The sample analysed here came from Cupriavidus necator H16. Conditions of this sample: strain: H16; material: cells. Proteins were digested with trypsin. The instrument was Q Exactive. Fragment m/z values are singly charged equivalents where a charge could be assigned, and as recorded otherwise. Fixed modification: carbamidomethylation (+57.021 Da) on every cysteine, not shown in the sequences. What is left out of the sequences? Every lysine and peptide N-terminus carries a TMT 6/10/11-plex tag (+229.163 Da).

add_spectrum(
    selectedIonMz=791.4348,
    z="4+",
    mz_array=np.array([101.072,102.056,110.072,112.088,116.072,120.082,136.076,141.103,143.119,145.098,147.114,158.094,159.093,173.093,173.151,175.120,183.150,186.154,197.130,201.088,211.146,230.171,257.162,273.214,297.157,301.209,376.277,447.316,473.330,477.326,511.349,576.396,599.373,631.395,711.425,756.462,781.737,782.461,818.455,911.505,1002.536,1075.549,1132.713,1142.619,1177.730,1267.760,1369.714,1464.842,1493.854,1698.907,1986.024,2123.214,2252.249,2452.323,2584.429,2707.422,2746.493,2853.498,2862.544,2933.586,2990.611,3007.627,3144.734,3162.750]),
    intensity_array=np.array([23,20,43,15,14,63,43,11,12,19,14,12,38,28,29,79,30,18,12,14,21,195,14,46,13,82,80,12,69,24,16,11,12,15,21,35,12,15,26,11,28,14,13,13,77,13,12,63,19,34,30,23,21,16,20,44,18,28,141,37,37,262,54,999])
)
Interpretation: APLAEAEEWKDATDKLQYLQR
ID confidence: probable
Modifications: only the fixed ones
Elemental formula: C134[13C]12H231N32[15N]3O42
Monoisotopic mass: 3161.7329 Da
Matched intensity: 62%
Source protein: Ferredoxin (H16_A2591, Q0K8J7)
Location: 87-107
Neutral mass: 3161.710 Da
Assignments: 101.072 -> imm Q, 102.056 -> imm E, 112.088 -> imm R-NH3, 136.076 -> imm Y, 158.094 -> y(1)-NH3, 159.093 -> imm W, 175.120 -> y(1), 230.171 -> tag ion, 273.214 -> a(1), 301.209 -> b(1), 511.349 -> b(3), 711.425 -> b(5), 782.461 -> b(6), 911.505 -> b(7), 1177.730 -> y(7), 1464.842 -> y(10), 1698.907 -> b(11), 1986.024 -> b(14), 2123.214 -> y(13), 2252.249 -> y(14), 2452.323 -> y(16), 2584.429 -> b(17), 2862.544 -> y(20), 3162.750 -> precursor